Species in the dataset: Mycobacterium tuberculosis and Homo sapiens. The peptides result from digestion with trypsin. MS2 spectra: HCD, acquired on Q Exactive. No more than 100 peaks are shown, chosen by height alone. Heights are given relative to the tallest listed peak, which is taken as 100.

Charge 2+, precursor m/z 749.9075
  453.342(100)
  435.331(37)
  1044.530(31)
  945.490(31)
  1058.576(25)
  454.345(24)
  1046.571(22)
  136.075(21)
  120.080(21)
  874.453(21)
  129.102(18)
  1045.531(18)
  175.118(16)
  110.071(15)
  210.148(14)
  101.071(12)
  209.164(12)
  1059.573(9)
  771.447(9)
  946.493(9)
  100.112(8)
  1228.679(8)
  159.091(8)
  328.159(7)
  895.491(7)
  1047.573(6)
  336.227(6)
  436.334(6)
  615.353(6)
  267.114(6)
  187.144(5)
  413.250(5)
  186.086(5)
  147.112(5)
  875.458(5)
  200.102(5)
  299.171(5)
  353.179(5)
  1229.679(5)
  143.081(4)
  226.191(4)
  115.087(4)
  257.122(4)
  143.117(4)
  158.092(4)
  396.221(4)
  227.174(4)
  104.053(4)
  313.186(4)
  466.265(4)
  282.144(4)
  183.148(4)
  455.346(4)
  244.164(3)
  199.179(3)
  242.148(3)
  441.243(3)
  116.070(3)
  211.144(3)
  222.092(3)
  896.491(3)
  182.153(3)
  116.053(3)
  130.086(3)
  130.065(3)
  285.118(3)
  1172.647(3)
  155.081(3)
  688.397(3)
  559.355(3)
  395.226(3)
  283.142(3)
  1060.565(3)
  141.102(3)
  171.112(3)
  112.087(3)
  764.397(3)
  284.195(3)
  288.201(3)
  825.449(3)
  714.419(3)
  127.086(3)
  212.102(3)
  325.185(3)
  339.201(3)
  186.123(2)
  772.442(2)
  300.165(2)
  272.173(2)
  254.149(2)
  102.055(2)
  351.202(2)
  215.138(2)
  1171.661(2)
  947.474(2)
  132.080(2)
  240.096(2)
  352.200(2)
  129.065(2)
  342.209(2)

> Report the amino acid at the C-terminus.
The residue is arginine (R).

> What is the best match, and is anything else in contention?
AAQGLLACGVAQGALR
Chance of being right: 99%
Runners-up: none close

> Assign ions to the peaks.
175.12 y1; 288.20 y2; 615.35 y6; 714.42 y7; 771.45 y8; 874.45 y9; 945.49 y10; 1058.58 y11; 1171.66 y12; 1228.68 y13; 143.08 b2; 328.16 b4; 441.24 b5; 158.09 y1-NH3; 342.21 y3-NH3; 115.09 a2; 300.17 a4; 413.25 a5; 242.15 internal GAL; 257.12 internal AQG; 284.20 internal GLL; 299.17 internal QGL; 101.07 imm(Q); 112.09 imm(R-NH3); 875.46 y9 isotope; 946.49 y10 isotope; 1059.57 y11 isotope; 1229.68 y13 isotope